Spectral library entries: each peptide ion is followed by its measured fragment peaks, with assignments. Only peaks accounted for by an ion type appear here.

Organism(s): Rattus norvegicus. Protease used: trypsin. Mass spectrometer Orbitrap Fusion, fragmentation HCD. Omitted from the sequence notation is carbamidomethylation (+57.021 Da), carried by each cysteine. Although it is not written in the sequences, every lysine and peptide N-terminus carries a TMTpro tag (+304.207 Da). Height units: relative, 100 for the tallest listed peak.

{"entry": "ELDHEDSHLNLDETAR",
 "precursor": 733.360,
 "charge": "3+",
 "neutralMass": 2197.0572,
 "peak_list": {"175.119": [67, "y1"],"225.098": [25, "internal SH"],"305.215": [51, "intact tag"],"347.204": [28, "y3"],"400.217": [30, "b4^2"],"434.257": [31, "b1"],"476.246": [60, "y4"],"513.247": [19, "b6-18^2"],"522.252": [76, "b6^2"],"565.768": [45, "b7^2"],"591.273": [23, "y5"],"634.297": [34, "b8^2"],"662.368": [100, "b3"],"704.356": [28, "y6"],"818.401": [86, "y7"],"931.484": [99, "y8"],"1043.496": [22, "b6"],"1068.544": [39, "y9"],"1155.576": [34, "y10"],"1270.600": [28, "y11"]}}
Conf.: near certain, 99%

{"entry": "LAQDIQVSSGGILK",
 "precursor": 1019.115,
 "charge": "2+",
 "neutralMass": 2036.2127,
 "peak_list": {"242.150": [9, "internal IQ"],"305.215": [57, "intact tag"],"390.304": [46, "a1"],"418.299": [89, "b1"],"451.320": [100, "y1"],"489.336": [60, "b2"],"564.405": [67, "y2"],"617.395": [24, "b3"],"732.421": [95, "b4"],"734.510": [14, "y4"],"791.531": [15, "y5"],"845.505": [37, "b5"],"878.564": [19, "y6"],"965.595": [46, "y7"],"973.564": [46, "b6"],"1064.664": [16, "y8"],"1072.633": [15, "b7"],"1192.721": [11, "y9"]}}
Conf.: near certain, 99%